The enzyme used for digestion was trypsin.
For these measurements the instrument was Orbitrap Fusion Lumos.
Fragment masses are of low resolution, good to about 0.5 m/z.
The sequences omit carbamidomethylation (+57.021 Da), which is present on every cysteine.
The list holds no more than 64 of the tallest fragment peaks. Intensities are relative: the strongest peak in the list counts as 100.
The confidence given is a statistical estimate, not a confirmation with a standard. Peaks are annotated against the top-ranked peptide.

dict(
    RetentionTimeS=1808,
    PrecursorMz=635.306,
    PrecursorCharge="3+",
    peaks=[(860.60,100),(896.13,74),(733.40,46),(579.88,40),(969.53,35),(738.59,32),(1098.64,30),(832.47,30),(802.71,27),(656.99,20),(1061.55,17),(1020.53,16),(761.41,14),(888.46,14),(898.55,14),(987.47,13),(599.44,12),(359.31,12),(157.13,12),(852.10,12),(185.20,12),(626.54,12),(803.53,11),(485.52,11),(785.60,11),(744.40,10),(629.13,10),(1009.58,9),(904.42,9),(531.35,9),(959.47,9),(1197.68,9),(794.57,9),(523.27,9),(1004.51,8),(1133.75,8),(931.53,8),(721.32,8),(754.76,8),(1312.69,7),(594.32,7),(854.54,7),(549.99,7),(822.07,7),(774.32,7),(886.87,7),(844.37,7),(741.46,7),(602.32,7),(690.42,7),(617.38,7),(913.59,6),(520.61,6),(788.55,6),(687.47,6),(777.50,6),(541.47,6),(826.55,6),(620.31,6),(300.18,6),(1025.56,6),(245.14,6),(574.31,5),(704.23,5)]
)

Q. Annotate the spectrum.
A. 359.31 is y3 +ALR, 531.35 is y5 +GD, 733.40 is y7 +TT, 832.47 is y8 +V, 969.53 is y9 +H, 485.52 is y9 2+, 1098.64 is y10 +E, 549.99 is y10 2+, 1197.68 is y11 +V, 599.44 is y11 2+, 1312.69 is y12 +D, 656.99 is y12 2+, 738.59 is y13 2+ +Y, 860.60 is y15 2+ +DE, 896.13 is y16 2+ +A, 185.20 is b2 +LA, 300.18 is b3 +D, 687.47 is b12 2+, 157.13 is a2 or y1-H2O

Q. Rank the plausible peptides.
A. {"LADEYDVEHVTTGDALR": "99%"}

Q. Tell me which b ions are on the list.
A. b2, b3 and b12.

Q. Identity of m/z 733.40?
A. The signal at m/z 733.40 corresponds to y7, namely the last 7 residues (TTGDALR), charge 1+.

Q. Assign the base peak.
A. m/z 860.60 corresponds to y15 2+, i.e. the last 15 residues (DEYDVEHVTTGDALR), charge 2+.